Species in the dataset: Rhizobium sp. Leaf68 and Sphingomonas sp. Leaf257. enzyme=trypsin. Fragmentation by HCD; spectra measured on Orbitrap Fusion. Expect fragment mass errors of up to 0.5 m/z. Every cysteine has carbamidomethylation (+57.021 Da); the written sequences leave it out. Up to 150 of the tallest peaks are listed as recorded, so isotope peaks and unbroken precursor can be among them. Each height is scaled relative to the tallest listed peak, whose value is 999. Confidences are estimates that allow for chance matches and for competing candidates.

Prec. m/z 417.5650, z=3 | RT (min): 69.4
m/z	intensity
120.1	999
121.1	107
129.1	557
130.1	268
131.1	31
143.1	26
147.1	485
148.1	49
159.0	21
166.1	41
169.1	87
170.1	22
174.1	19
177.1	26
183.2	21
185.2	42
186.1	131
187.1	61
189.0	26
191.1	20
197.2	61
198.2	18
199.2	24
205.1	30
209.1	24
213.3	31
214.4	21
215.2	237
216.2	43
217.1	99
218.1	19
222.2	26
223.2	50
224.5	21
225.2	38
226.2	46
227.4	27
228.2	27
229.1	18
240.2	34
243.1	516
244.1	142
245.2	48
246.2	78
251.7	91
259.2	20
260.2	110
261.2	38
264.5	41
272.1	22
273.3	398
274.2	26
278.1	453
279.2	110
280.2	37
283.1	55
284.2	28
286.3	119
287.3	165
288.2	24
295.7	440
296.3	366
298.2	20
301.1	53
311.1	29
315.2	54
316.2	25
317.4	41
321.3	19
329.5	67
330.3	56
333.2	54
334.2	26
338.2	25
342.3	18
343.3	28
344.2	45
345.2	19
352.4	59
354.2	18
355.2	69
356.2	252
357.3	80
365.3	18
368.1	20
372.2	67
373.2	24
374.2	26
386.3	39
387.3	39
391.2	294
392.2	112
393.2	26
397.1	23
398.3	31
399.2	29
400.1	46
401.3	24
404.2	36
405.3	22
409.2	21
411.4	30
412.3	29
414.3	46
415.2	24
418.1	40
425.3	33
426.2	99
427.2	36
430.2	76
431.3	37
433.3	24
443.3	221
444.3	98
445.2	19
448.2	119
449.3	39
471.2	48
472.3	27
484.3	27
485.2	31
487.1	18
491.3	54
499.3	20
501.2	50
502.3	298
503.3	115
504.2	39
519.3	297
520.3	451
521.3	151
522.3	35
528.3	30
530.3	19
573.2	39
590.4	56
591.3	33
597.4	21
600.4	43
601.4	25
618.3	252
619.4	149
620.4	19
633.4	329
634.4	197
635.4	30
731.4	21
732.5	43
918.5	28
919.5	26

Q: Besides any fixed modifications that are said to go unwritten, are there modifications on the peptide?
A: No, none.

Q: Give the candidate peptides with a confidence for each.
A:
- FGKDAVLELMK 0.99

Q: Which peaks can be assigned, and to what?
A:
147.1,y1
278.1,y2
391.2,y3
520.3,y4
633.4,y5
732.5,y6
918.5,y8
205.1,b2
333.2,b3
448.2,b4
519.3,b5
618.3,b6
731.4,b7
129.1,y1-H2O
177.1,a2
260.2,b5 2+ or y2-H2O
502.3,y4-H2O or b5-NH3
120.1,immonium F
449.3,b4 isotope
521.3,y4 isotope

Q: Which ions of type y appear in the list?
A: y1, y2, y3, y4, y5, y6 and y8.

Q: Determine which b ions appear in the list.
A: b2, b3, b4, b5, b6 and b7.

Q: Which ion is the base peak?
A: The ion at m/z 120.1 is immonium F, corresponding to the immonium ion of phenylalanine.

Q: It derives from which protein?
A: Elongation factor Tu (tuf, A0A147J9N6, Sphingomonas sanguinis), residues 187 to 197.